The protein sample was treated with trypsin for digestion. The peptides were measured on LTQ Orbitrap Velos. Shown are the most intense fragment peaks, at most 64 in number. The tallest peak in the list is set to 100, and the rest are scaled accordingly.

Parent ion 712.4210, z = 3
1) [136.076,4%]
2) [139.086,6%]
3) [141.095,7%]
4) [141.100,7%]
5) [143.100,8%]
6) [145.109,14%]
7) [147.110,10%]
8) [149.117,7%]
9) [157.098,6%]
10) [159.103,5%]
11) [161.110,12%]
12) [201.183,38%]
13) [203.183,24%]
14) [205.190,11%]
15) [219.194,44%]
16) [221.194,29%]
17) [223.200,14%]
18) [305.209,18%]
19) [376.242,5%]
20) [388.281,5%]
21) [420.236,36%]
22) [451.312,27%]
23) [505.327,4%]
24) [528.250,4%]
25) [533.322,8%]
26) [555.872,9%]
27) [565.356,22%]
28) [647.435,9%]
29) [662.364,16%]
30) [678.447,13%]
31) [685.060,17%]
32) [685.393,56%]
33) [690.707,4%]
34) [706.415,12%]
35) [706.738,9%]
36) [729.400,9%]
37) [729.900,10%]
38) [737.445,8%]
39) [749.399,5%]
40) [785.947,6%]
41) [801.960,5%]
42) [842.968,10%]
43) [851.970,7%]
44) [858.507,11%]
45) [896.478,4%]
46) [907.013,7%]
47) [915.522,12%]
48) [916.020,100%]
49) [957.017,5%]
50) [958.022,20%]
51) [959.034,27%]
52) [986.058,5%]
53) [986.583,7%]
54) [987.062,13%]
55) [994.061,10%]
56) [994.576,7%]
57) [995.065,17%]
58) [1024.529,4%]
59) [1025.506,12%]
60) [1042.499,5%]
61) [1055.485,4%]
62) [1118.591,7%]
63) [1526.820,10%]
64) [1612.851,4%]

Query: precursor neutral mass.
A neutral mass of 2134.241 Da follows from (m/z − 1.00728) × 3.

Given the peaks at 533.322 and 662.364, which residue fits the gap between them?
The residue mass of glutamate (E) is 129.043, which matches the gap of 129.042.

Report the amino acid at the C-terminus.
Lysine [K].

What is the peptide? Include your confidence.
(+304.21)-DLESFEK(+304.21)LNK(+304.21) - 0.99

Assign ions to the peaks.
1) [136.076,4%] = ?
2) [139.086,6%] = ?
3) [141.095,7%] = ?
4) [141.100,7%] = ?
5) [143.100,8%] = ?
6) [145.109,14%] = ?
7) [147.110,10%] = ?
8) [149.117,7%] = ?
9) [157.098,6%] = ?
10) [159.103,5%] = ?
11) [161.110,12%] = ?
12) [201.183,38%] = ?
13) [203.183,24%] = ?
14) [205.190,11%] = ?
15) [219.194,44%] = ?
16) [221.194,29%] = ?
17) [223.200,14%] = ?
18) [305.209,18%] = tag ion
19) [376.242,5%] = ?
20) [388.281,5%] = ?
21) [420.236,36%] = b1
22) [451.312,27%] = y1
23) [505.327,4%] = a2
24) [528.250,4%] = ?
25) [533.322,8%] = b2
26) [555.872,9%] = y4++
27) [565.356,22%] = y2
28) [647.435,9%] = ?
29) [662.364,16%] = b3
30) [678.447,13%] = y3
31) [685.060,17%] = ?
32) [685.393,56%] = ?
33) [690.707,4%] = ?
34) [706.415,12%] = precursor-H2O+++
35) [706.738,9%] = precursor-NH3+++
36) [729.400,9%] = b7++
37) [729.900,10%] = b7++ isotope
38) [737.445,8%] = y7++
39) [749.399,5%] = b4
40) [785.947,6%] = b8++
41) [801.960,5%] = y8++
42) [842.968,10%] = b9++
43) [851.970,7%] = ?
44) [858.507,11%] = y9++
45) [896.478,4%] = b5
46) [907.013,7%] = ?
47) [915.522,12%] = ?
48) [916.020,100%] = ?
49) [957.017,5%] = ?
50) [958.022,20%] = ?
51) [959.034,27%] = ?
52) [986.058,5%] = ?
53) [986.583,7%] = ?
54) [987.062,13%] = ?
55) [994.061,10%] = ?
56) [994.576,7%] = ?
57) [995.065,17%] = ?
58) [1024.529,4%] = ?
59) [1025.506,12%] = b6
60) [1042.499,5%] = ?
61) [1055.485,4%] = ?
62) [1118.591,7%] = ?
63) [1526.820,10%] = ?
64) [1612.851,4%] = ?

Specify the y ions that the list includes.
y1, y2, y3, y4, y7, y8 and y9.

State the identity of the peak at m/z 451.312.
The peak at m/z 451.312 is the ion y1, which here means the last residue (K), charge 1+.

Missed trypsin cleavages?
It contains 1, located after K7.